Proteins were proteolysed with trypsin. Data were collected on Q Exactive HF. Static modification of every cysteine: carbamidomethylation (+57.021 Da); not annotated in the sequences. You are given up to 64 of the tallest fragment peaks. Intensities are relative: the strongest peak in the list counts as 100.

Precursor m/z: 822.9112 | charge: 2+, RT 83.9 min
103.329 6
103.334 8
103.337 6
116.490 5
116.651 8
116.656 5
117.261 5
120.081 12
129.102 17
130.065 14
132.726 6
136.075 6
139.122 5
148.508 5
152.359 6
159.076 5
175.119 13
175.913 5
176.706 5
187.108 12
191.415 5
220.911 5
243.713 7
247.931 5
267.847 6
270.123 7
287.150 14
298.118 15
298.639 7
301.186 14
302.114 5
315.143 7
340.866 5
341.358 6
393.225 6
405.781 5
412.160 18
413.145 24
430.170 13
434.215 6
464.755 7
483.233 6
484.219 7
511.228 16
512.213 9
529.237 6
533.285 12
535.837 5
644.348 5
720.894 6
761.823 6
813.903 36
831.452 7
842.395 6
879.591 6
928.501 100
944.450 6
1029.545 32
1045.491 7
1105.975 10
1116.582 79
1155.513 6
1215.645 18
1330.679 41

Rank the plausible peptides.
* QWDVSTPNALVVCR - 0.99

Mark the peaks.
- y1, 175.119
- y3, 434.215
- y4, 533.285
- y7, 831.452
- y8, 928.501
- y8 2+, 464.755
- y9, 1029.545
- y10, 1116.582
- y11, 1215.645
- y12, 1330.679
- b2, 315.143
- b3, 430.170
- b4, 529.237
- b2-NH3, 298.118
- b3-H2O, 412.160
- b3-NH3, 413.145
- b4-H2O, 511.228
- b4-NH3, 512.213
- a2, 287.150
- p-H2O 2+, 813.903
- internal-VS, 187.108
- internal-WD, 302.114

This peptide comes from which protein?
Deleted in malignant brain tumors 1 protein (DMBT1, A0A2B4S8Z0), residues 870 to 883.

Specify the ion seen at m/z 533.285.
Peak at m/z 533.285, assigned y4: the last 4 residues (VVCR), charge 1+.

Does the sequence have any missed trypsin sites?
No missed cleavages.

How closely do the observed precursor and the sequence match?
Theoretical m/z = 822.9118, thus error = -0.7 ppm.